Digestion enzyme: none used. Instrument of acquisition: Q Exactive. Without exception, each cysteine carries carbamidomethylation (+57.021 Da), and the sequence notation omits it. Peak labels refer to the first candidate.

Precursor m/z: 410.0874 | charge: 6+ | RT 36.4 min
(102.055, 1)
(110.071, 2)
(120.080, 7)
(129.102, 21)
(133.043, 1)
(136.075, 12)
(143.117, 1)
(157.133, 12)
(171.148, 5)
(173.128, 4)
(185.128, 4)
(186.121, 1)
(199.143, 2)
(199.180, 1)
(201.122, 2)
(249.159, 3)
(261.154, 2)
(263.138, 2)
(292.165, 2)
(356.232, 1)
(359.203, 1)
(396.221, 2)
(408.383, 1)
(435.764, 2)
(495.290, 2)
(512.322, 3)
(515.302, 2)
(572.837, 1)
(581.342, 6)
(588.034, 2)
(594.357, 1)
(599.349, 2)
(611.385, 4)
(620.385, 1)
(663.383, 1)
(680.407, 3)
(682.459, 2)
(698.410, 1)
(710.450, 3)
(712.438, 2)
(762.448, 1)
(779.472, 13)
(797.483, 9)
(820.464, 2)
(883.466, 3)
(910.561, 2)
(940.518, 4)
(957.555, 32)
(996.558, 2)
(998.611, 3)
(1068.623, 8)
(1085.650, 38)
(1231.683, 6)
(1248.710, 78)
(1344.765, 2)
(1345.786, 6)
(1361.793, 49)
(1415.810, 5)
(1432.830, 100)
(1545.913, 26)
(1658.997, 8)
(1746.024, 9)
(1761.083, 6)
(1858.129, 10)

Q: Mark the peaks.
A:
- 359.203: y3
- 515.302: y4
- 957.555: y8
- 1085.650: y9
- 1248.710: y10
- 1361.793: y11
- 1432.830: y12
- 1545.913: y13
- 1658.997: y14
- 1746.024: y15
- 199.143: b2
- 611.385: b6
- 710.450: b7
- 797.483: b8
- 910.561: b9
- 940.518: y8-NH3
- 1068.623: y9-NH3
- 1231.683: y10-NH3
- 1344.765: y11-NH3
- 1415.810: y12-NH3
- 594.357: b6-NH3
- 779.472: b8-H2O
- 171.148: a2
- 682.459: a7
- 157.133: int. LA-CO
- 173.128: int. SL-CO
- 185.128: int. LA
- 186.121: int. KG
- 201.122: int. SL
- 292.165: int. YK
- 102.055: E immonium
- 136.075: Y immonium

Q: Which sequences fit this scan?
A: VVKVANVSLLALYKGKKERPRS (prob. 0.99)

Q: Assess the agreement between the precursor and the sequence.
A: The error is +0.4 ppm, given a calculated m/z of 410.0873.

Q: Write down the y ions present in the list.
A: y3, y4, y8, y9, y10, y11, y12, y13, y14 and y15.

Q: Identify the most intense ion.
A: What appears at m/z 1432.830 is y12, namely the last 12 residues (ALYKGKKERPRS), charge 1+.